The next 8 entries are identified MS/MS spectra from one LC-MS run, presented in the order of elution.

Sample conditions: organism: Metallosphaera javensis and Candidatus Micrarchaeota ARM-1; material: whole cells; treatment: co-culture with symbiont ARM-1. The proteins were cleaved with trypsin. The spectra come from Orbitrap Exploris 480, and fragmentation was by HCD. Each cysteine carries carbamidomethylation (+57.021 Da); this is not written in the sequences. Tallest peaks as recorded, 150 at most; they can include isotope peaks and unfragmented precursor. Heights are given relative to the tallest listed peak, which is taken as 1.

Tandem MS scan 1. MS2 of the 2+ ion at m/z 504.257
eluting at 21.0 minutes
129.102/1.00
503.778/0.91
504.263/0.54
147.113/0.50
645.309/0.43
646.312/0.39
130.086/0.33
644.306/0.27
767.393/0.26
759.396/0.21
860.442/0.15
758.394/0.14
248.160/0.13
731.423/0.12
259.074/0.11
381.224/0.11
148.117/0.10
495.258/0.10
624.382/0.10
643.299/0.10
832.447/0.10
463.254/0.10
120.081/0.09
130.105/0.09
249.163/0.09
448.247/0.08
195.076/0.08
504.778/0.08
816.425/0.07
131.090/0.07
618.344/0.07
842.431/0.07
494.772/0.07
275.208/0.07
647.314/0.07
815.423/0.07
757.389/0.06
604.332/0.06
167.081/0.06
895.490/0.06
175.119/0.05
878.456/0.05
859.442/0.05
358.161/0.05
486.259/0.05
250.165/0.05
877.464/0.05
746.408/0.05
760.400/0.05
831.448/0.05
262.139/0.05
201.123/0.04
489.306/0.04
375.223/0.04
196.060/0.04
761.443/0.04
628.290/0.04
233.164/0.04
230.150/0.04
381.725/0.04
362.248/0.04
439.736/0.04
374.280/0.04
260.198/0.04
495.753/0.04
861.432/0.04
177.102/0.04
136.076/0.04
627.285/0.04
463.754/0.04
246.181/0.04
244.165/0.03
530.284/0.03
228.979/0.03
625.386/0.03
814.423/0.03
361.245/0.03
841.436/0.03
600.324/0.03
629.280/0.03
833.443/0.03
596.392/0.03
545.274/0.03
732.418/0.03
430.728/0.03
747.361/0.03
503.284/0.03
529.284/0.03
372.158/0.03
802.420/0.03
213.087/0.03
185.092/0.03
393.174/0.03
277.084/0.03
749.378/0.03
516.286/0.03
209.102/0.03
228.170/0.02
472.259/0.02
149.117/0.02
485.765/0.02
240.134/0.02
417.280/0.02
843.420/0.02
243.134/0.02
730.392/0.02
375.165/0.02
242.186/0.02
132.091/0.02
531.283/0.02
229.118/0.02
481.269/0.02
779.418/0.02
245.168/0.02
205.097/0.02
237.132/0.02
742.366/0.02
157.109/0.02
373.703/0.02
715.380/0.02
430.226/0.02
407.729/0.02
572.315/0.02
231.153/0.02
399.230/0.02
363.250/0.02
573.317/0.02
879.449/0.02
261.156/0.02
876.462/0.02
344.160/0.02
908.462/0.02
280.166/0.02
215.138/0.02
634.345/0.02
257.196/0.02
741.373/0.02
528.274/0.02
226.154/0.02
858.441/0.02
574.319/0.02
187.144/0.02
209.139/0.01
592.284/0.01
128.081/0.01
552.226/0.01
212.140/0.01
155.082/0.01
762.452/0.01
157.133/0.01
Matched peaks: 129.102 y1-H2O; 130.086 y1-NH3; 130.105 y1-H2O M+1; 131.090 y1-NH3 M+1; 147.113 y1; 148.117 y1 M+1; 213.087 b2-CH4SO; 257.196 y2-H2O; 259.074 b2-H2O; 275.208 y2; 277.084 b2; 358.161 LED internal; 372.158 b3-H2O; 374.280 y3; 430.728 y7-H2O++; 439.736 y7++; 472.259 parent-CH4SO++; 489.306 y4; 495.258 parent-H2O++; 495.753 parent-NH3++; 600.324 y5-H2O; 618.344 y5; 731.423 y6; 860.442 y7-H2O; 861.432 y7-NH3; 878.456 y7
Assignment: EM(ox)LEDVKK
Estimated probability: 0.99
Lower-ranked matches: nothing close
Share of listed intensity explained: 30%

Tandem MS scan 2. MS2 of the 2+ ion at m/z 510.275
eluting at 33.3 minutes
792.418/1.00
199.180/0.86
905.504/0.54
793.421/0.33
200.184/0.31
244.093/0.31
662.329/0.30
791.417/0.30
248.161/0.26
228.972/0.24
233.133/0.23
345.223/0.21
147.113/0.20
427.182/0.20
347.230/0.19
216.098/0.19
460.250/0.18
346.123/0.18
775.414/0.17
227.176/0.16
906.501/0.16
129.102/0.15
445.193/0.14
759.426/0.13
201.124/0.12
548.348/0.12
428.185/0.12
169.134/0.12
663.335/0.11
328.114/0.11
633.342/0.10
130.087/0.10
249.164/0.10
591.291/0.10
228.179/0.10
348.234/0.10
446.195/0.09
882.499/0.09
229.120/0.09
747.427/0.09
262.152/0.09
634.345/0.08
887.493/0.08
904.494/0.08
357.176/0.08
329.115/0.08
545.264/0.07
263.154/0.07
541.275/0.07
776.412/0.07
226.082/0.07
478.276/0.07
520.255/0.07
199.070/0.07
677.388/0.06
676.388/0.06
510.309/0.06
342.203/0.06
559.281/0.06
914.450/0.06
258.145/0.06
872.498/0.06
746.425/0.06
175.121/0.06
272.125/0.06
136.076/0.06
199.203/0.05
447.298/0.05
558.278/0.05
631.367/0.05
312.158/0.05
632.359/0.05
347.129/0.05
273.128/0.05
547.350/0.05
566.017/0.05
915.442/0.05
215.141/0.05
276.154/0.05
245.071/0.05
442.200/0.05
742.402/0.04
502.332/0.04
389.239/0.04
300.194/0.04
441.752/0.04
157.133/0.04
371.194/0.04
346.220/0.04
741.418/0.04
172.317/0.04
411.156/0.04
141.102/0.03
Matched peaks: 129.102 y1-H2O; 130.087 y1-NH3; 147.113 y1; 233.133 a2; 258.145 y2-H2O; 276.154 y2; 389.239 y3; 478.276 parent-CH4SO++; 631.367 y5; 741.418 y6-H2O; 742.402 y6-NH3; 759.426 y6; 872.498 y7
Assignment: M(ox)LQEILEK
Estimated probability: 0.90
Lower-ranked matches: nothing close
Share of listed intensity explained: 11%

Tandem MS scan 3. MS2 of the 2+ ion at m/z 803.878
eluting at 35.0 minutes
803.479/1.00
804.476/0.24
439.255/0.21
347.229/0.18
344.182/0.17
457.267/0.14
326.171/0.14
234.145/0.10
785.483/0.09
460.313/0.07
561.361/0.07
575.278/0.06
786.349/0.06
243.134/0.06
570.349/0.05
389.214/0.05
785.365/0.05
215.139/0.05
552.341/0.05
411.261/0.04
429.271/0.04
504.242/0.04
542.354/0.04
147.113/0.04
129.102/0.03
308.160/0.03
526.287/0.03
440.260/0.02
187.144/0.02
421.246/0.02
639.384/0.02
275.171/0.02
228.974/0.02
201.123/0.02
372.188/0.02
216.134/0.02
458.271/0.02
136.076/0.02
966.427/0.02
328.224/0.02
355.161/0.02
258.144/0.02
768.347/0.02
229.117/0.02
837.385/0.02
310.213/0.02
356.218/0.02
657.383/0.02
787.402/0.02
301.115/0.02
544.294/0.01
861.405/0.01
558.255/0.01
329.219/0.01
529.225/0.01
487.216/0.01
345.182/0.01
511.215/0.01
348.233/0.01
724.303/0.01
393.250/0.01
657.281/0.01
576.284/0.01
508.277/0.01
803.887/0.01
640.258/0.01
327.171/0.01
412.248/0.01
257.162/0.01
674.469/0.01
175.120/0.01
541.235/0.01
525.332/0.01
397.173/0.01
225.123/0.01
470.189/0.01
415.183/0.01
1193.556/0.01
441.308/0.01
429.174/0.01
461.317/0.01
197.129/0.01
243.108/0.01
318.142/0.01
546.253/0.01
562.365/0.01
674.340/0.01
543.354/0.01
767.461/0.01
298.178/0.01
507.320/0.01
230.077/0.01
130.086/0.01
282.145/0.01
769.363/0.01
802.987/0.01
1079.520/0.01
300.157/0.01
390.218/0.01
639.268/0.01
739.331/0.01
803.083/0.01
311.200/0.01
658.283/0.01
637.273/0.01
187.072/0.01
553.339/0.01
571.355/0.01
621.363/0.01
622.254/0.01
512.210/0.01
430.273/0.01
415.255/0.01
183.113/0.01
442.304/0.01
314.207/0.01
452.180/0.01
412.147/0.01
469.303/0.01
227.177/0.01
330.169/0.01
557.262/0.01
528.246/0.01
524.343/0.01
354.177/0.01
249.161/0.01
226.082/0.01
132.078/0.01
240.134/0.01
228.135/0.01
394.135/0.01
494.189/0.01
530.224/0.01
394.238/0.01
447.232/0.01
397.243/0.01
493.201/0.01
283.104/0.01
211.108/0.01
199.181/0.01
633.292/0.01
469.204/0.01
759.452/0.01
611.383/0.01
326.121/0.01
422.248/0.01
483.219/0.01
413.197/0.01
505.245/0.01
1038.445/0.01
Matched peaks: 175.120 y1; 201.123 a2; 211.108 b2-H2O; 229.117 b2; 258.144 a3; 397.173 b4-NH3; 511.215 b5-NH3; 528.246 b5; 637.273 y5; 724.303 y6; 837.385 y7; 966.427 y8; 1079.520 y9; 1193.556 y10
Assignment: LDGQNLELSCTNSR
Estimated probability: 0.90
Lower-ranked matches: nothing close
Share of listed intensity explained: 4%

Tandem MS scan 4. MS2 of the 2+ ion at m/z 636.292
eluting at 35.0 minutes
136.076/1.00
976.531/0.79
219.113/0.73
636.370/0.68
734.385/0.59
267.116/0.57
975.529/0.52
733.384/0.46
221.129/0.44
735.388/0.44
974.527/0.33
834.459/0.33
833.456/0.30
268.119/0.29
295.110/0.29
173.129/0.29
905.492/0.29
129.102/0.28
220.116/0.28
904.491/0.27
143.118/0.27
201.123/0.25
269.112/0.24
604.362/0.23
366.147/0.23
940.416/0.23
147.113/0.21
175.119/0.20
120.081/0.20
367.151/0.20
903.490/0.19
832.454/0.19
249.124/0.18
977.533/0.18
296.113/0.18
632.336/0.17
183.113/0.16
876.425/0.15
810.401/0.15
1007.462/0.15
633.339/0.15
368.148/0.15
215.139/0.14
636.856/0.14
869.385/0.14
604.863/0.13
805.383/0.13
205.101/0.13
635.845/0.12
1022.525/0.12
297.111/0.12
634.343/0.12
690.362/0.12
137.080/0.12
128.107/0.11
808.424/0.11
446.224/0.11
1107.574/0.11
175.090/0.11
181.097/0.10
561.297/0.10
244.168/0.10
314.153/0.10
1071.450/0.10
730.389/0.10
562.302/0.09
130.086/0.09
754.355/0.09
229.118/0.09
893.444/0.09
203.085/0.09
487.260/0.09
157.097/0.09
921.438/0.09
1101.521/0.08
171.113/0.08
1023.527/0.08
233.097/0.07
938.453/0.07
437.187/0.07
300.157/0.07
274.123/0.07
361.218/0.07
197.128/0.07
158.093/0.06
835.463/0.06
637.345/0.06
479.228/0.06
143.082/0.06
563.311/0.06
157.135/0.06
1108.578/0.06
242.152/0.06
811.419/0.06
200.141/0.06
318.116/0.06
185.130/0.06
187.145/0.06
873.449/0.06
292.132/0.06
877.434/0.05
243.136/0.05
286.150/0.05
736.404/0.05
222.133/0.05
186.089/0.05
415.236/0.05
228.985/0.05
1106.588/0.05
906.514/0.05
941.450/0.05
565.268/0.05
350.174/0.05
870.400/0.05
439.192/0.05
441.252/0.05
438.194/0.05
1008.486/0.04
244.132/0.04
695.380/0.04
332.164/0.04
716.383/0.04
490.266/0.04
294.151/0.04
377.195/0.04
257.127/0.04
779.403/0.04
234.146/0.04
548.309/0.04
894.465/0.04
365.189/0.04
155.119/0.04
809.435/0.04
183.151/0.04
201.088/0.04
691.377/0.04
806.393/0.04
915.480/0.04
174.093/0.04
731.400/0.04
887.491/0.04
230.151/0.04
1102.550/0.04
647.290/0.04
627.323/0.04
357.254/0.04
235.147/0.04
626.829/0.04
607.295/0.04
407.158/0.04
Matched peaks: 120.081 immonium F; 129.102 y1-H2O; 130.086 y1-NH3; 147.113 y1; 173.129 a2; 183.113 b2-H2O; 201.123 b2; 230.151 y2-CH4SO; 294.151 y2; 314.153 b3-H2O; 332.164 b3; 365.189 y3; 479.228 y4; 647.290 b6-H2O; 754.355 y6; 805.383 y7-CH4SO; 806.393 y7-CH4SO M+1; 869.385 y7; 876.425 y8-CH4SO; 877.434 y8-CH4SO M+1; 940.416 y8; 1007.462 y9-CH4SO; 1071.450 y9
Assignment: VTMADFQNAM(ox)K
Estimated probability: 0.90
Lower-ranked matches: nothing close
Share of listed intensity explained: 14%

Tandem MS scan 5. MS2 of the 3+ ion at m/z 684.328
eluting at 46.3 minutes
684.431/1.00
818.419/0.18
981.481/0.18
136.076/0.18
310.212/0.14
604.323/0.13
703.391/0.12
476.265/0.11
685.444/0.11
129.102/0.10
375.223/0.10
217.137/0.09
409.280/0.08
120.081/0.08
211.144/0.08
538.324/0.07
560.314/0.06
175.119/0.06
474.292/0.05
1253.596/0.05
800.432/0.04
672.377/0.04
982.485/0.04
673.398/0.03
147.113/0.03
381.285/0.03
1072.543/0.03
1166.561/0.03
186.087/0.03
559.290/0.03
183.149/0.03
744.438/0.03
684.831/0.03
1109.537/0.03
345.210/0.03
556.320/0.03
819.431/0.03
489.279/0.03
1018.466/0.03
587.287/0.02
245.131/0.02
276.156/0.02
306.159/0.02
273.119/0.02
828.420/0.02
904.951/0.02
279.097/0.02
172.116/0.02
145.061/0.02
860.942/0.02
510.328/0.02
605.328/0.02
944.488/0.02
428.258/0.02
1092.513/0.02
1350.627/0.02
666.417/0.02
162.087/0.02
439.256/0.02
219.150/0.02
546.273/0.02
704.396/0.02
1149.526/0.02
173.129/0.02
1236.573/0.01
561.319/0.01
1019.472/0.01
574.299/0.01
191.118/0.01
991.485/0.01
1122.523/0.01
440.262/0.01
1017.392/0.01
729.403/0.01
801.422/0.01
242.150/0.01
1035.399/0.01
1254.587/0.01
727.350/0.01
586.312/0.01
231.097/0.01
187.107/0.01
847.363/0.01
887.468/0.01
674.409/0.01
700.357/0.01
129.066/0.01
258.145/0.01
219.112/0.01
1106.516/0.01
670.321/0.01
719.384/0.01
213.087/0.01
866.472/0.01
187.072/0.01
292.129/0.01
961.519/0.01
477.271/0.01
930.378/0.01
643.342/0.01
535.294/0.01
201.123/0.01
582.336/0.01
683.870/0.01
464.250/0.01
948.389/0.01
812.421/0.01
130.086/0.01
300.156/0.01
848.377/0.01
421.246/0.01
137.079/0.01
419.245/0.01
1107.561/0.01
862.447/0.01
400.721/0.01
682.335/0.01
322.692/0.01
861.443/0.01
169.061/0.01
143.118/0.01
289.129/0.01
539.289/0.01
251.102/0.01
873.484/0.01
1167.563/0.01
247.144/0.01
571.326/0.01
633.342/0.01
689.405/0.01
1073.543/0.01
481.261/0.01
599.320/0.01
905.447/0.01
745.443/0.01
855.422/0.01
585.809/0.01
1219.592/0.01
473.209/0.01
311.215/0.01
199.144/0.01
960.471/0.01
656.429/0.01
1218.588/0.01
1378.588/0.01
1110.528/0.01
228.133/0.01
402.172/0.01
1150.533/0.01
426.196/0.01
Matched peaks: 136.076 immonium Y; 137.079 immonium Y M+1; 175.119 y1; 402.172 b3; 473.209 b4; 489.279 y4; 560.314 y5; 561.319 y5 M+1; 673.398 y6; 744.438 y7; 745.443 y7 M+1; 847.363 b7; 873.484 y8; 948.389 b8; 1378.588 b12
Assignment: TYHAWGMTETEAIATVNR
Estimated probability: 0.90
Lower-ranked matches: nothing close
Share of listed intensity explained: 10%

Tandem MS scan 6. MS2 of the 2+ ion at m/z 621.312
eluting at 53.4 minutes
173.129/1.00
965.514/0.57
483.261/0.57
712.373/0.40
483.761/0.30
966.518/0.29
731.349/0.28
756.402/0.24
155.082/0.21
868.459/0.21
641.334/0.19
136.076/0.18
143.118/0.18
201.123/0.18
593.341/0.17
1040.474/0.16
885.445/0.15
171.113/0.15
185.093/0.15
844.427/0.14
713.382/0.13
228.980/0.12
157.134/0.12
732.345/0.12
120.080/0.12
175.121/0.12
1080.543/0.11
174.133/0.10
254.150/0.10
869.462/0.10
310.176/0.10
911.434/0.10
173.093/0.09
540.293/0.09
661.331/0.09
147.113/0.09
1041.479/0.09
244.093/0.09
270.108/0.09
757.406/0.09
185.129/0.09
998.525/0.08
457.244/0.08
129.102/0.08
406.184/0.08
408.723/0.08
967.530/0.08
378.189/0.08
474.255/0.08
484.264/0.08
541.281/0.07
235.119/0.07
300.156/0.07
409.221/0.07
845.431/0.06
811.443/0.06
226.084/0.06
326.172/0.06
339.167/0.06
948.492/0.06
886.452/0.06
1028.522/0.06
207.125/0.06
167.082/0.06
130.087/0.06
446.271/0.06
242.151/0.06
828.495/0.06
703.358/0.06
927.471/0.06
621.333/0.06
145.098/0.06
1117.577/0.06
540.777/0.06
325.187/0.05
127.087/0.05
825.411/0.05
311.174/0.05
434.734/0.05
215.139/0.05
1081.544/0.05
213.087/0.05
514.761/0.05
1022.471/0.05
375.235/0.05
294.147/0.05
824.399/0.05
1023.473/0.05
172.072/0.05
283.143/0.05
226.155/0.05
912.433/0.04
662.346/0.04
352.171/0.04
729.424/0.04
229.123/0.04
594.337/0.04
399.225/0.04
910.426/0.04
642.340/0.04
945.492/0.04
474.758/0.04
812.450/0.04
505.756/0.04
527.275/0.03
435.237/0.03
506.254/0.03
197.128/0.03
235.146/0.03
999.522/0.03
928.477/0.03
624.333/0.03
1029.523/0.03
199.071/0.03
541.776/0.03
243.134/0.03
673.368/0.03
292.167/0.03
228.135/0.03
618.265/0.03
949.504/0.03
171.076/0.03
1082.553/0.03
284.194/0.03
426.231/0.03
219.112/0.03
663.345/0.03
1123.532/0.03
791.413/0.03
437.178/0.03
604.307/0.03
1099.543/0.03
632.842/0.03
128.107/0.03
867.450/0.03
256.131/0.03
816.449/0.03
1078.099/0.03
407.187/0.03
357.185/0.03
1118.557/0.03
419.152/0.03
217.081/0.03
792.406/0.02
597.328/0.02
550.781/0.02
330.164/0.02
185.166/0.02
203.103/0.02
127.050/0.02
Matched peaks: 120.080 immonium F; 136.076 immonium Y; 175.121 y1; 226.084 b2-H2O; 244.093 b2; 339.167 b3-H2O; 375.235 y3; 446.271 y4; 593.341 y5; 756.402 y6; 757.406 y6 M+1; 885.445 y7; 886.452 y7 M+1; 998.525 y8; 999.522 y8 M+1
Assignment: ENLEYFASLR
Estimated probability: 0.90
Lower-ranked matches: nothing close
Share of listed intensity explained: 12%

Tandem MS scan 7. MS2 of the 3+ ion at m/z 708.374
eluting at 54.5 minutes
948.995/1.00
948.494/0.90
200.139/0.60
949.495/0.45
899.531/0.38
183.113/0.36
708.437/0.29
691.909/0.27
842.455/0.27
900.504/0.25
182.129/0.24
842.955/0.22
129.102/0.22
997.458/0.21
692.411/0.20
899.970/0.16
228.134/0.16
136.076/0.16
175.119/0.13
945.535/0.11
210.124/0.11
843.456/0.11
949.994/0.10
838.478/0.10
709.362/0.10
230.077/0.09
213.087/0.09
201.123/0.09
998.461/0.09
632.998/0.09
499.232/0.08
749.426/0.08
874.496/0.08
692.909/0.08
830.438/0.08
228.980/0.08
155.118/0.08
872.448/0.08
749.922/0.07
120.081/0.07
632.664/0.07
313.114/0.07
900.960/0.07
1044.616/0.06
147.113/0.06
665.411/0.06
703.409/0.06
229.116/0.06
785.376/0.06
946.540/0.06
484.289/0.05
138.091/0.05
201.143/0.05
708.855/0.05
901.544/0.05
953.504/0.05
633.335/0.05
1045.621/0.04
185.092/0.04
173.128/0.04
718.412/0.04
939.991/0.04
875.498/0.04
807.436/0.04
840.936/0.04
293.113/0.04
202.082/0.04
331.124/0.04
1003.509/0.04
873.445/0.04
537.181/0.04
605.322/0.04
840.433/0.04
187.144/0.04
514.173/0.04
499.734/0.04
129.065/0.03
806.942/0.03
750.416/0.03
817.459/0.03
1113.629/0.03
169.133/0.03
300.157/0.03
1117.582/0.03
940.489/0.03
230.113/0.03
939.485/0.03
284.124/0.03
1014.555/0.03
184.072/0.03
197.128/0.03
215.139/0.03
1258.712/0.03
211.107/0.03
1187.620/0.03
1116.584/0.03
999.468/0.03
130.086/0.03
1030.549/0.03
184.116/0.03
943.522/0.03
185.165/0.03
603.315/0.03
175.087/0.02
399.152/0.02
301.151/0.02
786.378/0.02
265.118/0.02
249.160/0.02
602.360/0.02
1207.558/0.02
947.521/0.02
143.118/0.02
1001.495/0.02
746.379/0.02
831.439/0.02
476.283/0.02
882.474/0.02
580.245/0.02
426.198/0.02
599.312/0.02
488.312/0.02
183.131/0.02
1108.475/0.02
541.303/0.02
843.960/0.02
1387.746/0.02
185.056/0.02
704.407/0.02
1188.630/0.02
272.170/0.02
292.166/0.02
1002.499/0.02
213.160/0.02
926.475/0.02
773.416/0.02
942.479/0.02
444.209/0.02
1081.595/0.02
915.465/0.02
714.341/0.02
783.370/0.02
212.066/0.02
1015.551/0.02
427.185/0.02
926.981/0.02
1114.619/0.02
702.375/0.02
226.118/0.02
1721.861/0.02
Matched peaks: 169.133 VP-CO internal; 173.128 VT-CO internal; 175.119 y1; 183.113 VT-H2O internal; 184.116 VT-H2O internal M+1; 185.092 PD-CO internal; 185.165 LV-CO internal; 187.144 TL-CO internal; 197.128 VP internal; 200.139 a2; 201.123 VT internal; 201.143 a2 M+1; 210.124 b2-H2O; 211.107 b2-NH3; 213.087 PD internal; 213.160 LV internal; 215.139 TL internal; 228.134 b2; 229.116 DL internal; 284.124 PDA internal; 399.152 PDAD internal; 484.289 DLRV internal; 488.312 y4; 602.360 y5; 632.664 y17+++; 632.998 y17+++ M+1; 633.335 y17+++ M+2; 691.909 y12++; 692.411 y12++ M+1; 692.909 y12++ M+2; 702.375 parent-H2O+++; 703.409 y6; 704.407 y6 M+1; 749.426 y13++; 749.922 y13++ M+1; 806.942 y14++; 807.436 y14++ M+1; 842.455 y15++; 842.955 y15++ M+1; 843.456 y15++ M+2; 843.960 y15++ M+3; 899.531 y8; 899.970 y16++; 939.485 y17-H2O++; 939.991 y17-NH3++; 940.489 y17-NH3++ M+1; 948.494 y17++; 948.995 y17++ M+1; 949.495 y17++ M+2; 949.994 y17++ M+3; 1014.555 y9; 1015.551 y9 M+1; 1113.629 y10; 1207.558 b11-NH3
Assignment: QVPDADDLRVDPVTNTLVR
Estimated probability: 0.99
Lower-ranked matches: nothing close
Share of listed intensity explained: 59%

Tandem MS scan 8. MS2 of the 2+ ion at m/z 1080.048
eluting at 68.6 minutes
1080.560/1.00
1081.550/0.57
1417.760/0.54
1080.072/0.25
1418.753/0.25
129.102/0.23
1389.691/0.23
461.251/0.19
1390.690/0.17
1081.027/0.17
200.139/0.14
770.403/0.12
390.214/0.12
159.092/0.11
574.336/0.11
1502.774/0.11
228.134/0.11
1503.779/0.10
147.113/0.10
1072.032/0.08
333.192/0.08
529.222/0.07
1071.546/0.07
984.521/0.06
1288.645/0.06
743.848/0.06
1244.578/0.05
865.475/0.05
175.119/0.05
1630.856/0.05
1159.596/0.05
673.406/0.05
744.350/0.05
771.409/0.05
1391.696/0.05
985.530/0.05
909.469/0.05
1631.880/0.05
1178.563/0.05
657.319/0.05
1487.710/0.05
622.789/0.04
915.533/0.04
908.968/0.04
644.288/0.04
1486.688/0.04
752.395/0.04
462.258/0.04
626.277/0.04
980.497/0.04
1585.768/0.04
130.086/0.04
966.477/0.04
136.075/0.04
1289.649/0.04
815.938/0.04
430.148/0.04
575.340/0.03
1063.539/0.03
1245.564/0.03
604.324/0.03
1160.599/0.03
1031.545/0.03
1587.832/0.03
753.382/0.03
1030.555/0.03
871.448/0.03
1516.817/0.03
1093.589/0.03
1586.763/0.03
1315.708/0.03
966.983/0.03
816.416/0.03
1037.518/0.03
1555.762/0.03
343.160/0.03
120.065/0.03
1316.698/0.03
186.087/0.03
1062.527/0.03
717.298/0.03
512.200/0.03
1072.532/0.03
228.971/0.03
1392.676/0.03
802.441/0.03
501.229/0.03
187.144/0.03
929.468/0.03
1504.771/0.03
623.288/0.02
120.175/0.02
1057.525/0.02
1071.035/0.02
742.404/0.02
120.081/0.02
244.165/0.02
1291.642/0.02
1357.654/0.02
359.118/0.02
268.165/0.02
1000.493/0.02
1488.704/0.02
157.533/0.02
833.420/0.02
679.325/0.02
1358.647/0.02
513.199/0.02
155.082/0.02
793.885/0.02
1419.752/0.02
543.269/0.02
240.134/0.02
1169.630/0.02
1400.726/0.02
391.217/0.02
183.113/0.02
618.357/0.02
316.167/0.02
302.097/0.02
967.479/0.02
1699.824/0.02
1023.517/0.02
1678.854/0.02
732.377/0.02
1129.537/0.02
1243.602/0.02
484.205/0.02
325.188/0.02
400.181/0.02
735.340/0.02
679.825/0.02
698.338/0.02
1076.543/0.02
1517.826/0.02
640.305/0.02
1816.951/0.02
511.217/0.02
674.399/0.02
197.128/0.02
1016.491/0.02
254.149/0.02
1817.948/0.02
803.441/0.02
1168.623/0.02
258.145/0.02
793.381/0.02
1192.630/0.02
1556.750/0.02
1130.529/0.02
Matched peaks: 129.102 y1-H2O; 130.086 y1-NH3; 147.113 y1; 159.092 immonium W; 200.139 a2; 228.134 b2; 240.134 EK-H2O internal; 258.145 EK internal; 302.097 DGE internal; 316.167 y2-NH3; 333.192 y2; 343.160 b3; 390.214 y3; 391.217 y3 M+1; 400.181 b4; 461.251 y4; 462.258 y4 M+1; 501.229 a5; 511.217 b5-H2O; 512.200 b5-NH3; 529.222 b5; 574.336 y5; 575.340 y5 M+1; 622.789 b11++; 623.288 b11++ M+1; 657.319 b6; 673.406 y6; 679.325 b12++; 679.825 b12++ M+1; 735.340 b13-NH3++; 742.404 a7; 743.848 b13++; 744.350 b13++ M+1; 752.395 b7-H2O; 753.382 b7-NH3; 770.403 b7; 771.409 b7 M+1; 793.381 b14++; 793.885 b14++ M+1; 802.441 y7; 803.441 y7 M+1; 815.938 y14++; 871.448 b8; 908.968 y16++; 909.469 y16++ M+1; 915.533 y8; 966.477 y17++; 966.983 y17++ M+1; 967.479 y17++ M+2; 1000.493 b9; 1030.555 y9; 1071.035 parent-H2O++; 1071.546 parent-NH3++; 1129.537 b10; 1159.596 y10; 1160.599 y10 M+1; 1244.578 b11; 1288.645 y11; 1289.649 y11 M+1; 1357.654 b12; 1358.647 b12 M+1; 1389.691 y12; 1390.690 y12 M+1; 1391.696 y12 M+2; 1486.688 b13; 1502.774 y13; 1503.779 y13 M+1; 1504.771 y13 M+2; 1585.768 b14; 1586.763 b14 M+1; 1630.856 y14; 1816.951 y16; 1817.948 y16 M+1
Assignment: NLDGEKITEEDLEVIAGWK
Estimated probability: 0.99
Lower-ranked matches: nothing close
Share of listed intensity explained: 45%